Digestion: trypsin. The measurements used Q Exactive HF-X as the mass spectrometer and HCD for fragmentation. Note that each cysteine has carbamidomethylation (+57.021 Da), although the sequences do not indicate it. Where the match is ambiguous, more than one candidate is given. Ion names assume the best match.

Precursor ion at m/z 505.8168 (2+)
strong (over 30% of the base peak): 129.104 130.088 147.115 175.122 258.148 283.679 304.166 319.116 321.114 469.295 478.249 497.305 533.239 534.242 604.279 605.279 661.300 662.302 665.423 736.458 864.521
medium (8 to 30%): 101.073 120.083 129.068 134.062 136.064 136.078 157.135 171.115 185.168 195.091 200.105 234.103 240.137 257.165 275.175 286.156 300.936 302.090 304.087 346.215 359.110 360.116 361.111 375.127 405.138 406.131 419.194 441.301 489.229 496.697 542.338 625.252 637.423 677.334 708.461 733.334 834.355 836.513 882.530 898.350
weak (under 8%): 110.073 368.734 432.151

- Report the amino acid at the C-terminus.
  Residue: lysine (K).

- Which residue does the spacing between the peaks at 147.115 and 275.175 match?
  The interval measures 128.060 and matches glutamine (Q), residue mass 128.059.

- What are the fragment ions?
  {"Imm-Q": 101.073, "y1-H2O": 129.104, "y1-NH3": 130.088, "y1": 147.115, "y2-H2O": 257.165, "y2-NH3": 258.148, "y2": 275.175, "b5^2+": 283.679, "y3": 346.215, "b7^2+": 368.734, "a4": 441.301, "b4": 469.295, "parent-NH3^2+": 497.305, "y5": 542.338, "a6": 637.423, "b6": 665.423, "a7": 708.461, "b7": 736.458, "b8": 864.521}

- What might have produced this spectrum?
  RVNVPVAQK 99%

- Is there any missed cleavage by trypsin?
  Missed cleavage count: 1; located after R1.